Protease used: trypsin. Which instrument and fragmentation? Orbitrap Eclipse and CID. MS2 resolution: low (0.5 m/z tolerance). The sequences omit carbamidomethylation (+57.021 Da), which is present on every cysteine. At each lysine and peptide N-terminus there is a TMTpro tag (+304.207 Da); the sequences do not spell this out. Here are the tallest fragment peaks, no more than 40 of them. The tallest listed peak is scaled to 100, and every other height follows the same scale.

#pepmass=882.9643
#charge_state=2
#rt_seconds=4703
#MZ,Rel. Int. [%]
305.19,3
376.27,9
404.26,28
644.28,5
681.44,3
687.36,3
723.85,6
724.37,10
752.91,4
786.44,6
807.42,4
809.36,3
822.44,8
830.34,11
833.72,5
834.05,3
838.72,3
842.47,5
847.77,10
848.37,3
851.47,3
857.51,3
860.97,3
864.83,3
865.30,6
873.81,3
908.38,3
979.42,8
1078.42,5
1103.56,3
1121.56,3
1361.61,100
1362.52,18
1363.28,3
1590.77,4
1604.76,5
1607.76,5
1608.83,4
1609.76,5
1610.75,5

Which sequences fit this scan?
VPWVATYPGAEDR
Certainty: 0.99
Other possibilities: n/a

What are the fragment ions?
y6 (644.28); y7 (807.42); y8 (908.38); y9 (979.42); y10 (1078.42); y12 (1361.61); y12^2+ (681.44); b1 (404.26); b3 (687.36); b4 (786.44); b5 (857.51); b7 (1121.56); b12 (1590.77); b7-H2O (1103.56); a1 (376.27); y12 13C (1362.52)

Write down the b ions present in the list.
b1, b3, b4, b5, b7 and b12.

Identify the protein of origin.
Aromatic-amino-acid aminotransferase (KY5_4552, A0A291QCQ6), residues 221 to 233.